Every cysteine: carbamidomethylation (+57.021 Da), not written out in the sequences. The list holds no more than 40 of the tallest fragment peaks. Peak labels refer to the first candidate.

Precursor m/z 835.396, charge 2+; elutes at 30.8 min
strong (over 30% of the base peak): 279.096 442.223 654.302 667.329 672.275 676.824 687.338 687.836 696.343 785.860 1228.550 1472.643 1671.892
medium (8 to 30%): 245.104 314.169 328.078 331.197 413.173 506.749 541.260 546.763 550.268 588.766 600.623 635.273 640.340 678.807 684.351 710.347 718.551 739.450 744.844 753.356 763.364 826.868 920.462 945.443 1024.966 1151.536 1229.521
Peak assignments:
279.096 → y2
314.169 → b3
442.223 → b4
635.273 → internal-PDADHV
654.302 → b6
678.807 → y12²⁺
687.338 → b13-H2O²⁺
687.836 → b13-NH3²⁺
696.343 → b13²⁺
753.356 → b14-NH3²⁺
785.860 → y14²⁺
826.868 → precursor-NH3²⁺
945.443 → y8
1228.550 → y11
Best candidate: VVDQPDADHVTLTME - low
Observed mass: 1668.777 Da

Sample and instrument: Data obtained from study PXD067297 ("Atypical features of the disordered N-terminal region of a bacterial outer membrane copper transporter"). The sample is from Caulobacter vibrioides NA1000. Experimental condition: strain: NA1000; medium: PYE. enzyme=trypsin. Tandem mass spectra were obtained on timsTOF Pro.